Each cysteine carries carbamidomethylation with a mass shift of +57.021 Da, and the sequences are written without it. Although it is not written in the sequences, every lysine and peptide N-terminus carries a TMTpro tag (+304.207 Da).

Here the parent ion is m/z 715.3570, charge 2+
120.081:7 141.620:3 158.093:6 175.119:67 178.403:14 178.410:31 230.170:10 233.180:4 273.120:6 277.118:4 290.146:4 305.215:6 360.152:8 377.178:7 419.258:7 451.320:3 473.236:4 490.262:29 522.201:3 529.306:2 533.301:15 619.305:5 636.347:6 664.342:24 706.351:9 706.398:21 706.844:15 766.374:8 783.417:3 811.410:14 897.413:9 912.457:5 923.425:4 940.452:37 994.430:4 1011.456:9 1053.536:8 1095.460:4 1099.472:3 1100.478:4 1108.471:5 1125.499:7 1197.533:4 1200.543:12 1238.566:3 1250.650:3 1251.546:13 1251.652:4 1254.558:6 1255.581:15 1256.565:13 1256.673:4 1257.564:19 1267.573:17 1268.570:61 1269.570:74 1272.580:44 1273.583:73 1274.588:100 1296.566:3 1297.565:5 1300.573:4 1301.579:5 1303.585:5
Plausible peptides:
* NNMFEISDR	almost certain
Mods: only the fixed ones | Molecular formula: C54[13C]7H97N15[15N]2O20S | Monoisotopic mass: 1428.6992 Da | Precursor error: +0.2 ppm | Intensity explained: 36% | Bonds covered: 8 of 8 | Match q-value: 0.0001 | Species: Homo sapiens
Fragment assignments:
120.081  imm(F)
158.093  y1-NH3
175.119  y1
273.120  y2-NH3
290.146  y2
305.215  tag ion
360.152  y3-NH3
377.178  y3
419.258  b1
473.236  y4-NH3
490.262  y4
522.201  internal-NMFE
533.301  b2
619.305  y5
636.347  a3
664.342  b3
706.351  prec-H2O^2+
706.844  prec-NH3^2+
766.374  y6
783.417  a4
811.410  b4
897.413  y7
912.457  a5
923.425  b5-NH3
940.452  b5
994.430  y8-NH3
1011.456  y8
1053.536  b6
1238.566  b8-NH3

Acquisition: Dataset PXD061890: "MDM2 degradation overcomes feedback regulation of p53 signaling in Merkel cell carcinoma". The biological source of the sample is Homo sapiens. The peptides come from proteins digested with trypsin. Which instrument and fragmentation? Orbitrap Fusion Lumos and HCD.